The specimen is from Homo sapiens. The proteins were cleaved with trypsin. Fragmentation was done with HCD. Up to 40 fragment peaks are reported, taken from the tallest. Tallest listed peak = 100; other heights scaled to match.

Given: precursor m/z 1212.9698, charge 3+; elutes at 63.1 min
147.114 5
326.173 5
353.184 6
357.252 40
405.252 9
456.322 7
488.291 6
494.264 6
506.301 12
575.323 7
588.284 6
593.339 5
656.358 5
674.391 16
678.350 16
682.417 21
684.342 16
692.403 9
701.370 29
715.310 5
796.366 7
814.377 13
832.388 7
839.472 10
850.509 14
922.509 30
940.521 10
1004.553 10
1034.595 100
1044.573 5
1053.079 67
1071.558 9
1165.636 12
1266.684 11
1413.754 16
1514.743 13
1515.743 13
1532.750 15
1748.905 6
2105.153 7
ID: AASLMNIPSTSSWSVPPPLTSVFTMPSPAPEVPLK (high, 90%)
PTMs: none
Molecular formula: C166H262N38O49S2
Monoisotopic mass: 3635.8619 Da
Intensity explained: 73%
Protein: Nuclear pore complex protein Nup98-Nup96 (NUP98, P52948)
Position in protein: 1073-1107
Taxon: Homo sapiens
Residues whose order the peaks leave open: A1-N6, P8-V15, P17-V22, P26-S27, P28-A29, P30-E31, P33-L34
Ion assignments: y10 1034.595 | y20(2+) 1053.079 | y3 357.252 | b7 701.370 | y6 682.417 | y13 1413.754 | b7-NH3 684.342 | b15 1532.750 | y8 850.509 | b15-H2O M+1 1515.743 | b15-H2O 1514.743 | y11 1165.636 | PPPLT internal 506.301 | y12 1266.684 | y19(2+) 1004.553 | PPPL internal 405.252 | y4 456.322 | y20 2105.153 | b6 588.284 | PSPA internal 353.184 | PAPEV internal 494.264 | PEV internal 326.173 | y20-NH3(2+) 1044.573 | y1 147.114